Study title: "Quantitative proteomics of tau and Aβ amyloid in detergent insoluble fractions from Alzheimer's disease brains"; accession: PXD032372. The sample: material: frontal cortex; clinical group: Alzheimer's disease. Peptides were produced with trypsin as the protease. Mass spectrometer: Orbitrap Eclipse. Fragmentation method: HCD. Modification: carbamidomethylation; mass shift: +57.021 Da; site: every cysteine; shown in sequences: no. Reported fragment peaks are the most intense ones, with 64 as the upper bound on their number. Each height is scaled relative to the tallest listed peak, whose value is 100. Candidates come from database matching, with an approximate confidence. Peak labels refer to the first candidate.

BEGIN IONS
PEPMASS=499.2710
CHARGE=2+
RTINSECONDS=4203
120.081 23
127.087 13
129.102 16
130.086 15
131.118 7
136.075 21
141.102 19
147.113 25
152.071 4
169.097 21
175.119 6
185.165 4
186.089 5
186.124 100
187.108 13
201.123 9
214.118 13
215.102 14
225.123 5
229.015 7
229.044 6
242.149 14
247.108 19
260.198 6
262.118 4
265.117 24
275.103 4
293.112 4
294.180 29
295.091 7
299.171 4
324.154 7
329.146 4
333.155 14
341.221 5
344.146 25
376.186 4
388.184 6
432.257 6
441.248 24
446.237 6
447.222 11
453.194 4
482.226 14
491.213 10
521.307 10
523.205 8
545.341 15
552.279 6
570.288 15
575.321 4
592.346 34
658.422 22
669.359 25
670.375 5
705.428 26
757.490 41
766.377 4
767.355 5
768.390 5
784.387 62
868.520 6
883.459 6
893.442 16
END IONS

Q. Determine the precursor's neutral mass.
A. A neutral mass of 996.527 Da follows from (m/z − 1.00728) × 2.

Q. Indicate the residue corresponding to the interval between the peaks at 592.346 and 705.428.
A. For a gap of 113.082, the match is leucine or isoleucine (L/I), with residue mass 113.084.

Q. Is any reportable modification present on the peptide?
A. No modifications to list.

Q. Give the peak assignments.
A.
y1 +K	147.113
y2 +I	260.198
y4 +NF	521.307
y5 +A	592.346
y6 +L	705.428
b2 +EY	293.112
y1-H2O	129.102
y1-NH3	130.086
y5-NH3	575.321
b2-H2O	275.103
b3-H2O	388.184
a2	265.117
LAN internal	299.171
ANF internal	333.155
LANF internal	446.237
immonium F	120.081
immonium Y	136.075

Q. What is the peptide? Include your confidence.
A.
  EYLANFIK (99%)
Probably co-isolated: NVDVEFFK/2 at m/z 499.25, with b2 214.118, y2 294.180, b3 329.146, y3 441.248, y4 570.288, y5 669.359, y6 784.387, y7 883.459